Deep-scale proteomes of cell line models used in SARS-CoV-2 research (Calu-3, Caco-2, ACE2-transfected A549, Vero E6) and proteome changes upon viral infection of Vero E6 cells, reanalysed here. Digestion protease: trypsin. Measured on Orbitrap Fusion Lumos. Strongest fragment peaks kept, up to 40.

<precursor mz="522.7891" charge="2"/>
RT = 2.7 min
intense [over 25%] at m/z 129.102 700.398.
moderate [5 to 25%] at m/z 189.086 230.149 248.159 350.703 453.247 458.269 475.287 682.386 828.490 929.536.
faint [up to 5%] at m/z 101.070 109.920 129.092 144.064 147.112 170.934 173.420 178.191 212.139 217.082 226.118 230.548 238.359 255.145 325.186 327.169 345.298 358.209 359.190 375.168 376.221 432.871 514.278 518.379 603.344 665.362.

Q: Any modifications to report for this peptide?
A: No, there is none to report.

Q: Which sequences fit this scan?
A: DTKPQVQTK (prob. 0.99)

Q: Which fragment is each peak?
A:
* 147.112 = y1
* 248.159 = y2
* 376.221 = y3
* 475.287 = y4
* 603.344 = y5
* 700.398 = y6
* 350.703 = y6^2
* 828.490 = y7
* 929.536 = y8
* 217.082 = b2
* 129.102 = y1-H2O
* 230.149 = y2-H2O
* 358.209 = y3-H2O
* 359.190 = y3-NH3
* 682.386 = y6-H2O
* 327.169 = b3-H2O
* 189.086 = a2
* 514.278 = p-NH3^2
* 226.118 = PQ internal
* 325.186 = PQV internal
* 453.247 = PQVQ internal
* 101.070 = imm. Q

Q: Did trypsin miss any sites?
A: Zero.

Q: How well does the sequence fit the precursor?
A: Against the calculated m/z of 522.7878, the error is +2.4 ppm.

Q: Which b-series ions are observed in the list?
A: b2.